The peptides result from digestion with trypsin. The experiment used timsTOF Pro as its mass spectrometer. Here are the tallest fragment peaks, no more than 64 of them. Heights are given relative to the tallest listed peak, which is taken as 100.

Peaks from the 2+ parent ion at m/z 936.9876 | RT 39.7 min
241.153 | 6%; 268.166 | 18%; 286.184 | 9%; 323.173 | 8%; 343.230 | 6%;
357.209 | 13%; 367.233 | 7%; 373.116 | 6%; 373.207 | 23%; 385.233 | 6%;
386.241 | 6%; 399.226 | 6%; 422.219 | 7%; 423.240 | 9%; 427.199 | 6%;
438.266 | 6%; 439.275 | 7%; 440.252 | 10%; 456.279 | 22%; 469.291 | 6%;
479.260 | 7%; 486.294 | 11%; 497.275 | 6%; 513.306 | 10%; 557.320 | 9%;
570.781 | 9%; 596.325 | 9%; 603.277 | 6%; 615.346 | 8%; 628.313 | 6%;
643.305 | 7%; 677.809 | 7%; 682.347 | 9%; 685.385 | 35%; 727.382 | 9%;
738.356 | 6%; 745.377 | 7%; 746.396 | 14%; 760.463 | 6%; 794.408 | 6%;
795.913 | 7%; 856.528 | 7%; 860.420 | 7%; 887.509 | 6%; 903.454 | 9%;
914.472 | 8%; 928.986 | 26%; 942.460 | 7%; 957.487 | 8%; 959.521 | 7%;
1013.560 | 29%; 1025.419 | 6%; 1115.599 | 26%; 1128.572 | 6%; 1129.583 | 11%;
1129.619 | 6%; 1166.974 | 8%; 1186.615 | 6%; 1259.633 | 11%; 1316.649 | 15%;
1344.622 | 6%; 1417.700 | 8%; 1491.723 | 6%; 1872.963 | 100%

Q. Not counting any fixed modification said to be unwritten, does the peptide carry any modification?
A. No, nothing to report.

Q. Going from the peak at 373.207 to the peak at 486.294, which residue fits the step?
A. A gap of 113.087 fits leucine or isoleucine (L/I), residue mass 113.084.

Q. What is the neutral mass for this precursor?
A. The expression (m/z − 1.00728) × 2 evaluates to 1871.961 Da.

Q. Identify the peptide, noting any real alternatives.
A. VSVVATGMDGASIAQIEPK (prob. 98%)

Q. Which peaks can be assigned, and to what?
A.
y3+ +EPK 373.207
y4+ +I 486.294
y6+ +AQ 685.385
y10+ 1013.560
y11+ +D 1128.572
y13+ +GM 1316.649
y14+ +T 1417.700
y16++ +VA 794.408
b5+ 456.279
b6+ +T 557.320
b8+ +GM 745.377
b9+ +D 860.420
b14+ 1259.633
b3-H2O+ 268.166
b4-H2O+ 367.233
b5-H2O+ 438.266
b8-H2O+ 727.382
p+ 1872.963